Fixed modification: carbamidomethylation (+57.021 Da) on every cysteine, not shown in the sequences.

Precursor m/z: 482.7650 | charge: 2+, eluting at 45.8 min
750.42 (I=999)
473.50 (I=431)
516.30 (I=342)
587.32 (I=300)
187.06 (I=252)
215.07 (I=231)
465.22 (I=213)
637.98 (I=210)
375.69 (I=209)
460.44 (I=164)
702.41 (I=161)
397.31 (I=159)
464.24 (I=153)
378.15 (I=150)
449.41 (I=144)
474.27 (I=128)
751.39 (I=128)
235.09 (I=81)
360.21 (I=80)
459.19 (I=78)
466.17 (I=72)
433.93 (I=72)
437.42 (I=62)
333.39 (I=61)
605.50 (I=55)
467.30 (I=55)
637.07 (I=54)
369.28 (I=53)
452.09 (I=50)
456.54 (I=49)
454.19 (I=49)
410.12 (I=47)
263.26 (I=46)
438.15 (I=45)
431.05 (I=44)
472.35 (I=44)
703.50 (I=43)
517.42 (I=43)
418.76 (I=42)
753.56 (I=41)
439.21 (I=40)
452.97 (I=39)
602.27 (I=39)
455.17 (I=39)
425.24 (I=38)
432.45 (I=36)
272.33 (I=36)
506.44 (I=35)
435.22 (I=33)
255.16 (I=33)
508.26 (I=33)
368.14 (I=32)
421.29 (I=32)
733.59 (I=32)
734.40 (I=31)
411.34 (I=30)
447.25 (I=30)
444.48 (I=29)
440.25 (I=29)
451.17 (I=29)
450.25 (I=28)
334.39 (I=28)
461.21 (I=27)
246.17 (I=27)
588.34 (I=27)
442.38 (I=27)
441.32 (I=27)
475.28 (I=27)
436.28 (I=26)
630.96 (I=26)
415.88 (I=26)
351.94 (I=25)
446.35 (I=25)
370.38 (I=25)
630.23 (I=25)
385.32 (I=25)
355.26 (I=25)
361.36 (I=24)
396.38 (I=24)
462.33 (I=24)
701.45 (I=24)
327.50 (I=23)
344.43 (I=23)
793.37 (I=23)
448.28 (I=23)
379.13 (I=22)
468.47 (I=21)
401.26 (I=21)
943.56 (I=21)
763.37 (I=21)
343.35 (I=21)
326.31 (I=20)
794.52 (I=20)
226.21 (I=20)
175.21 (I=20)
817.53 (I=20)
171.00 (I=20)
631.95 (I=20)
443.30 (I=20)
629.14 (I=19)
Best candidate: TLYAGVNAR (confidence 50%); alternatively TIYAGVNAR (confidence 50%)
Marked peaks, taking the likeliest candidate: y1 175.21 | a2 187.06 | b2 215.07 | y2 246.17 | y7(2+) 375.69 | b3 378.15 | b3+i 379.13 | b4 449.41 | b4+i 450.25 | y4 459.19 | precursor-H2O(2+) 473.50 | y5 516.30 | y5+i 517.42 | y6 587.32 | y6+i 588.34 | b7-H2O 701.45 | b7-NH3 702.41 | b7-NH3+i 703.50 | y7 750.42 | y7+i 751.39

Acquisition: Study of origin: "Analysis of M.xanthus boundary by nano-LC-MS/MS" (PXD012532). Organism: Myxococcus xanthus DK 1622. Proteomics of Myxococcus xanthus colony boundaries formed between wild-type DK1622 and the incompatible immunity mutant ΔMXAN_0049 on agar plates. Cells from the boundary zone are compared with cells from non-boundary interaction zones (DK1622 against DK1622 and ΔMXAN_0049 against ΔMXAN_0049), with three biological replicates each. Proteolysis: trypsin. Fragmentation was carried out by CID, with LTQ Orbitrap Velos as the instrument. Fragments were measured at unit resolution, so match them within 0.5 m/z.